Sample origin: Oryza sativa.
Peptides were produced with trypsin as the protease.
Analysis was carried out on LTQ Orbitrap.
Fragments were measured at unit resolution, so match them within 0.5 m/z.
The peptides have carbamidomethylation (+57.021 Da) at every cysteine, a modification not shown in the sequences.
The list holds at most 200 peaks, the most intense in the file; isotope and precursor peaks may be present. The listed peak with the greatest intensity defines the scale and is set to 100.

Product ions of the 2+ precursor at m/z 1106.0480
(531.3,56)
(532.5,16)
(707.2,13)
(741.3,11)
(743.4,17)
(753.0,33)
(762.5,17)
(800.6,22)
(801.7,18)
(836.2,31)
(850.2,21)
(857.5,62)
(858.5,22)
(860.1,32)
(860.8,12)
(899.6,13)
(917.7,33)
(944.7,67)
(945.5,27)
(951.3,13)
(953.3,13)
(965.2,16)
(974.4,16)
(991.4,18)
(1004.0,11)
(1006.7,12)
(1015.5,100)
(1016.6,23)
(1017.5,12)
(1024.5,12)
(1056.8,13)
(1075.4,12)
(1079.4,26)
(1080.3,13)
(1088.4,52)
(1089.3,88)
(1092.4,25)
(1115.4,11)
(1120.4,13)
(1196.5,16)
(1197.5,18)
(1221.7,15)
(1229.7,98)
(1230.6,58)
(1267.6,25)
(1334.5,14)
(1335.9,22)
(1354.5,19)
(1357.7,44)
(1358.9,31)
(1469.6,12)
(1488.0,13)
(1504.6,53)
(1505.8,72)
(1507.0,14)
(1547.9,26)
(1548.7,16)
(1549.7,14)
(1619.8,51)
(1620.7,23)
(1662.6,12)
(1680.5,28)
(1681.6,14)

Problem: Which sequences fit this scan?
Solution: YTLDVDFKDVASGGPDALATR
Confidence in the match: 99%

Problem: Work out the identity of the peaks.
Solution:
531.3: y5
743.4: y7
800.6: y8
857.5: y9
944.7: y10
1015.5: y11
1229.7: y13
1357.7: y14
1504.6: y15
753.0: y15²⁺
1619.8: y16
860.1: y17²⁺
917.7: y18²⁺
1024.5: y20²⁺
707.2: b6
1196.5: b10
1267.6: b11
1354.5: b12
1079.4: b9-H2O
1662.6: b16-H2O
858.5: y9 isotope
1016.6: y11 isotope
1080.3: b9-H2O isotope
1230.6: y13 isotope
1358.9: y14 isotope
1620.7: y16 isotope

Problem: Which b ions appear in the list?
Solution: b6, b10, b11 and b12.

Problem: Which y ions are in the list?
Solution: y5, y7, y8, y9, y10, y11, y13, y14, y15, y16, y17, y18 and y20.

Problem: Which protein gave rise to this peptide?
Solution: 60S ribosomal protein L27 (Os02g0284600, A3A5L7), residues 85 to 105.

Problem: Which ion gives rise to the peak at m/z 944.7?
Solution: m/z 944.7 represents y10, namely the last 10 residues (SGGPDALATR), charge 1+.